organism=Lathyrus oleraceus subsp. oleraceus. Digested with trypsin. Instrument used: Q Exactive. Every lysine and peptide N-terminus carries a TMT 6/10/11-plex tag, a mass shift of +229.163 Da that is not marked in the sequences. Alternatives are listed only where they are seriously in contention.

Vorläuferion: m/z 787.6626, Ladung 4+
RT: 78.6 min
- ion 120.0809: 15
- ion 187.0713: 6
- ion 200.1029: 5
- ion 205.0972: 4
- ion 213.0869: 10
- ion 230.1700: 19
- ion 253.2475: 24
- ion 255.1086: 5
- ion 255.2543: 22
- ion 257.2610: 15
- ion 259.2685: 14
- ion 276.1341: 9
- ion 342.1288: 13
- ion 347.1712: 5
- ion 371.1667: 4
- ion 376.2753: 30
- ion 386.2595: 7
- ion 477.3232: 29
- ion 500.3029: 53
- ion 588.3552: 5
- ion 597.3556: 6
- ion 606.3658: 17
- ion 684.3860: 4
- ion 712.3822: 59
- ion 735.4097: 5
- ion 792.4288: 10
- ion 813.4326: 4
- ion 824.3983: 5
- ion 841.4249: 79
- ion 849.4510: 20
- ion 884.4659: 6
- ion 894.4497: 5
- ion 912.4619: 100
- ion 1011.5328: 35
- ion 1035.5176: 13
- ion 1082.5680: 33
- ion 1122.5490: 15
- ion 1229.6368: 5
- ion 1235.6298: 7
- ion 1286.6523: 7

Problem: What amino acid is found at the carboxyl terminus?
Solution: That is lysine (K).

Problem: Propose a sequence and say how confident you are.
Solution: GVNPDEAVAFGAAVQGSILSGEGGEETK
Match confidence: 0.99

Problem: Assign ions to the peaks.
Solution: 912.4619 -> b7; 841.4249 -> b6; 712.3822 -> b5; 500.3029 -> b3; 1011.5328 -> b8; 1082.5680 -> b9; 376.2753 -> y1; 477.3232 -> y2; 849.4510 -> y6; 230.1700 -> intact tag; 606.3658 -> y3; 1122.5490 -> y9; 120.0809 -> imm F; 342.1288 -> internal-PDE; 1035.5176 -> y8; 792.4288 -> y5; 213.0869 -> internal-PD; 276.1341 -> internal-AFG; 1235.6298 -> y10; 386.2595 -> b2; 1286.6523 -> b11; 187.0713 -> internal-GE; 884.4659 -> a7; 597.3556 -> b4; 735.4097 -> y4; 1229.6368 -> b10; 894.4497 -> b7-H2O; 824.3983 -> b6-NH3; 200.1029 -> internal-GAA; 588.3552 -> y3-H2O; 347.1712 -> internal-AFGA; 205.0972 -> internal-FG; 684.3860 -> a5; 813.4326 -> a6